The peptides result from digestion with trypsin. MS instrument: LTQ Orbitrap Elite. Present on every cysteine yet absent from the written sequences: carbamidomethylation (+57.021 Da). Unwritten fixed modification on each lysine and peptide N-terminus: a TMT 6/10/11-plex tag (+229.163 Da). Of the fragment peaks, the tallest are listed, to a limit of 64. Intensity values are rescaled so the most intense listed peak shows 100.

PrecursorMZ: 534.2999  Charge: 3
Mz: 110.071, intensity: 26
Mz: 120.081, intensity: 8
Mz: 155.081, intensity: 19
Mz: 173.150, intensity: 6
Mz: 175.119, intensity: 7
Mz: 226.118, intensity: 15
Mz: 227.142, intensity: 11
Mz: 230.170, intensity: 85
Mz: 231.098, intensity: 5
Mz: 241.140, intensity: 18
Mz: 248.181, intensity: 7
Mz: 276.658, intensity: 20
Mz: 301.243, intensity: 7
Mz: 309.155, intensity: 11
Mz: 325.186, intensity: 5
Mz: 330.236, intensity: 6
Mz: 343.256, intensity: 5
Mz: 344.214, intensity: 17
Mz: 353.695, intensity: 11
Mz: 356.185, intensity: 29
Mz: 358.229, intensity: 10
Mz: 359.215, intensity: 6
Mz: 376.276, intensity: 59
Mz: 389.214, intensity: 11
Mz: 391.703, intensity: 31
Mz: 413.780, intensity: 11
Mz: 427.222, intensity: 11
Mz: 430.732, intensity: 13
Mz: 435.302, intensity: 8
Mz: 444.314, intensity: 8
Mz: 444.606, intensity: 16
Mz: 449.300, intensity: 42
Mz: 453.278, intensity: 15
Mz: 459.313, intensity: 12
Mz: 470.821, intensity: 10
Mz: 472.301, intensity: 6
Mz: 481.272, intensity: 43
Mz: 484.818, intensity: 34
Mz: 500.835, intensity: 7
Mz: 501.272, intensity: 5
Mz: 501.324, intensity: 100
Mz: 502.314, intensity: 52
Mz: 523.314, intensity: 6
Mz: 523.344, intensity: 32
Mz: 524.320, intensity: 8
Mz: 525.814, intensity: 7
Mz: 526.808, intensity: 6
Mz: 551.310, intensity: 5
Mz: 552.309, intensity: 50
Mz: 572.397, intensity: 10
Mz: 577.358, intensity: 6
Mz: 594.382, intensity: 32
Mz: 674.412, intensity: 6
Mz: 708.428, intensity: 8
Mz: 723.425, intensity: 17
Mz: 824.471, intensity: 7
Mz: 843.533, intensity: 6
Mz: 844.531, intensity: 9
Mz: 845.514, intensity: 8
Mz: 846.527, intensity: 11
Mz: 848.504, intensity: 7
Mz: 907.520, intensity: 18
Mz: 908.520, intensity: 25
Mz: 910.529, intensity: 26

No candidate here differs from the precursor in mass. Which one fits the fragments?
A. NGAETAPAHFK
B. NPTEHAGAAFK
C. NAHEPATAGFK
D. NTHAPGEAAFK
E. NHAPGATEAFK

Answer: E, NHAPGATEAFK. Count the b and y ions that match: 3 for A, 4 for B, 5 for C, 4 for D and 13 for E.

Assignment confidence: 99%
Labelled peaks: 110.071 immonium H, 120.081 immonium F, 226.118 internal APG, 230.170 whole tag, 241.140 b2++, 276.658 b3++, 325.186 b4++, 344.214 b1+, 353.695 b5++, 376.276 y1+, 389.214 b6++, 430.732 b7-H2O++, 453.278 a2+, 481.272 b2+, 523.344 y2+, 524.320 a3+, 552.309 b3+, 577.358 y3-NH3+, 594.382 y3+, 723.425 y4+, 824.471 y5+